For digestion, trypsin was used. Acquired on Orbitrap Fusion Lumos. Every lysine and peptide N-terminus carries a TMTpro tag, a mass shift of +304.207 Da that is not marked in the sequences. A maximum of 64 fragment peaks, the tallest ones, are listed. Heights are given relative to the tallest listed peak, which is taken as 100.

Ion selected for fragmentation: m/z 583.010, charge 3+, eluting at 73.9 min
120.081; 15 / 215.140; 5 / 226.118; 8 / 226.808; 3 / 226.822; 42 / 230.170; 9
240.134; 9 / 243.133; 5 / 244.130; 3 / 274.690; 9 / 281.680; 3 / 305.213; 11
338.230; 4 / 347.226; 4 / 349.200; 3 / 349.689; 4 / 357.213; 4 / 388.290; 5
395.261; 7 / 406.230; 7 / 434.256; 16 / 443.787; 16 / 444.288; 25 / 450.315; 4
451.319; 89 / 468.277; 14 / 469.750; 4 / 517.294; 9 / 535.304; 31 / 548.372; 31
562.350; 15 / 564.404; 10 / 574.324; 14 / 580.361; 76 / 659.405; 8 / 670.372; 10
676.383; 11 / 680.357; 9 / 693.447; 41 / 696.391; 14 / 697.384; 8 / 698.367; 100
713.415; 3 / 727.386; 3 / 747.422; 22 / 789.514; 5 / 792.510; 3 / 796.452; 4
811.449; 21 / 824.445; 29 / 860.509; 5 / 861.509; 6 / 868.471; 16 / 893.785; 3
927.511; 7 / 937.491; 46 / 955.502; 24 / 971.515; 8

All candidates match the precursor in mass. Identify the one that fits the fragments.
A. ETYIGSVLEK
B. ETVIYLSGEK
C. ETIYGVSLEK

ETYIGSVLEK, labeled A. The b and y ion matches total 11 for A, 4 for B and 8 for C.

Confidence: high
Peak labels: 698.367 -> b3; 451.319 -> y1; 580.361 -> y2; 937.491 -> b6-H2O; 693.447 -> y3; 535.304 -> b2; 955.502 -> b6; 811.449 -> b4; 868.471 -> b5; 434.256 -> b1; 562.350 -> y2-H2O; 305.213 -> cleaved tag; 670.372 -> a3; 517.294 -> b2-H2O; 680.357 -> b3-H2O; 226.118 -> GSV-H2O internal; 927.511 -> a6; 215.140 -> LE-CO internal; 243.133 -> LE internal; 357.213 -> IGSV internal; 347.226 -> y3^2; 244.130 -> GSV internal; 792.510 -> y4; 281.680 -> y2-H2O^2
Probably co-isolated: EELAIPPQIK, charge 3, m/z 582.69; its peaks: 564.404 -> y2; 676.383 -> b3; 747.422 -> b4; 789.514 -> y4; 860.509 -> b5